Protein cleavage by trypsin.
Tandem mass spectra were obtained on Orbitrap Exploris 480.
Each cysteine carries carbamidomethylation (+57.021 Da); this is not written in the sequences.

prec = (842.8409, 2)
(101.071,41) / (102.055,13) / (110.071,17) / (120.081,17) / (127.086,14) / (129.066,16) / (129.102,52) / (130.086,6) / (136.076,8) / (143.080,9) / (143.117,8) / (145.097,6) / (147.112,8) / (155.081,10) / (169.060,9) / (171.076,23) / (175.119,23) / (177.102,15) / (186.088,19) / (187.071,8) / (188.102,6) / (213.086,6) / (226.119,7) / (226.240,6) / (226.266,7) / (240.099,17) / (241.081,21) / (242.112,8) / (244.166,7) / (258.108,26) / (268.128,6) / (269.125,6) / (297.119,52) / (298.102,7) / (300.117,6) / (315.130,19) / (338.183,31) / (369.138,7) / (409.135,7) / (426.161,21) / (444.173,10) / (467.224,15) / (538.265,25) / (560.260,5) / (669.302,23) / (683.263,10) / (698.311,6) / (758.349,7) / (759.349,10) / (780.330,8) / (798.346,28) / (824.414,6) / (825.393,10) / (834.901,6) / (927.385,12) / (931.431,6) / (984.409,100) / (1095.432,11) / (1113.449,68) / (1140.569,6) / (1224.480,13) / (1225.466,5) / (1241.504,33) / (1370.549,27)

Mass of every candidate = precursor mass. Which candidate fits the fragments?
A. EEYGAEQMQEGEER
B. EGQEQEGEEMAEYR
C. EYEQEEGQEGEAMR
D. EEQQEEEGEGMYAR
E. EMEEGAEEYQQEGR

(B)
The number of matched b and y ions is 1 for A, 14 for B, 1 for C, 1 for D and 1 for E.

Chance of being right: 99%
Interpreted peaks: 175.119 y1+, 338.183 y2+, 467.224 y3+, 538.265 y4+, 669.302 y5+, 798.346 y6+, 927.385 y7+, 984.409 y8+, 1113.449 y9+, 1241.504 y10+, 1370.549 y11+, 187.071 b2+, 315.130 b3+, 444.173 b4+, 780.330 y6-H2O+, 1095.432 y9-H2O+, 1224.480 y10-NH3+, 169.060 b2-H2O+, 297.119 b3-H2O+, 298.102 b3-NH3+, 426.161 b4-H2O+, 683.263 b6-H2O+, 102.055 a1+, 186.088 internal GQ, 240.099 internal QE-H2O, 258.108 internal QE, 101.071 immonium Q, 136.076 immonium Y